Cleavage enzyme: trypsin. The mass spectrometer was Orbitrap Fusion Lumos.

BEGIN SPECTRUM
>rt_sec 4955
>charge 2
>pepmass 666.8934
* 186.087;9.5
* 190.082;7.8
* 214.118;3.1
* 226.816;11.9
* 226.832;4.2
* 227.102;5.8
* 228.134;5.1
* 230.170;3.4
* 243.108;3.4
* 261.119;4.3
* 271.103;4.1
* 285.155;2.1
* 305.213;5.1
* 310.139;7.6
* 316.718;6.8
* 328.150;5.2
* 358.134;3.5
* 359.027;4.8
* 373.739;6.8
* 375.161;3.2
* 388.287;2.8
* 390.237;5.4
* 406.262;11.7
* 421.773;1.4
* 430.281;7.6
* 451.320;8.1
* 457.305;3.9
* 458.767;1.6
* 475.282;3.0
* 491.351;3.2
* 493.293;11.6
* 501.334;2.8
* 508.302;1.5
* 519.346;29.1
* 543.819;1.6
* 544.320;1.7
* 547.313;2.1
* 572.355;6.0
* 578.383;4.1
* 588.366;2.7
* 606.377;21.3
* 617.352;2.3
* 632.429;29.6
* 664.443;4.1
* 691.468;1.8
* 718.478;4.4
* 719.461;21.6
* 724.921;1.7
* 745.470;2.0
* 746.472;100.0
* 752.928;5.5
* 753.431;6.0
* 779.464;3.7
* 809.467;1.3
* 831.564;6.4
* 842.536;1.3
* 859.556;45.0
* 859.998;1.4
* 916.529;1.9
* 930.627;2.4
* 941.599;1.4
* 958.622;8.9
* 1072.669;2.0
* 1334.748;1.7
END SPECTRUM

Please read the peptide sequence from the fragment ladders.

Precursor: m/z 666.8934; charge: 2+; neutral mass: 1331.772 Da.

Start at 19.018 (water plus a proton) and follow the y series from the C-terminus:
y2 190.082: +171.064 = a gap consistent with G + N
y3 261.119: +71.037 = A
y4 375.161: +114.042 = N
From the final y ion to the full peptide (MH+): 957.62 = an open gap

b ladder, starting at 1.007 for a proton, read from the N-terminus:
b1 406.262: +405.255 = T with the terminal +304.21
b2 519.346: +113.084 = L/I
b3 632.429: +113.083 = L/I
b4 746.472: +114.043 = N
b5 859.556: +113.084 = L/I
b6 958.622: +99.066 = V
b7 1072.669: +114.047 = N
The last b ion falls 242.10 short of MH+ minus water, which corresponds to a gap consistent with N + Q

These singly charged ions give only part of the sequence: [TMTpro]-TLLNLVNA(171.064 Da). L = Leu or Ile.

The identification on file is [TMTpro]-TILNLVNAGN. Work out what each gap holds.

The gap of 171.064 is GN, calculated 171.064.
The whole peptide comes to 1331.773 Da, against 1331.772 measured.

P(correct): 99%
Identified fragments: 190.082 is y2 | 261.119 is y3 | 375.161 is y4 | 406.262 is b1 | 519.346 is b2 | 632.429 is b3 | 746.472 is b4 | 859.556 is b5 | 958.622 is b6 | 1072.669 is b7 | 243.108 is y3-H2O | 358.134 is y4-NH3 | 501.334 is b2-H2O | 842.536 is b5-NH3 | 941.599 is b6-NH3 | 491.351 is a2 | 718.478 is a4 | 831.564 is a5 | 930.627 is a6 | 186.087 is NA internal | 214.118 is VN internal | 228.134 is LN internal | 285.155 is VNA internal | 305.213 is whole tag